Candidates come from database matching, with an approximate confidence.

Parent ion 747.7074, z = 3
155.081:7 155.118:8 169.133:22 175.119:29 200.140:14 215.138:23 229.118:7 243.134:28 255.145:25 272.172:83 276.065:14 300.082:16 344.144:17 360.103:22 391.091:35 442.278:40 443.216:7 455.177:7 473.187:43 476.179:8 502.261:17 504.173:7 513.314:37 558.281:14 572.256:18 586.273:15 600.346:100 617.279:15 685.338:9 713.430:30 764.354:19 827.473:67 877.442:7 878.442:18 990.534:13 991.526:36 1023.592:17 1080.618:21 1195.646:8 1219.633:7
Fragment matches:
175.119	y1
272.172	y2
442.278	y4
513.314	y5
600.346	y6
713.430	y7
827.473	y8
1023.592	y10
1080.618	y11
1195.646	y12
243.134	b2
473.187	b4
586.273	b5
685.338	b6
255.145	y2-NH3
455.177	b4-H2O
215.138	a2
558.281	a5
155.081	int GP
229.118	int DI
344.144	int DDI
360.103	int EDD
443.216	int DDIV
Candidates, best first:
1. IEDDIVMTEDGPVNLSAGIPR - 99%
Modified residues: none | Formula: C95H157N25O35S | Error: +0.4 ppm | Backbone bonds with an ion: 14 of 20

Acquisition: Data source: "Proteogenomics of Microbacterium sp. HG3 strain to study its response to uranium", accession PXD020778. The sample is from Microbacterium sp. For digestion, trypsin was used. The mass spectrometer used for acquisition was Q Exactive HF.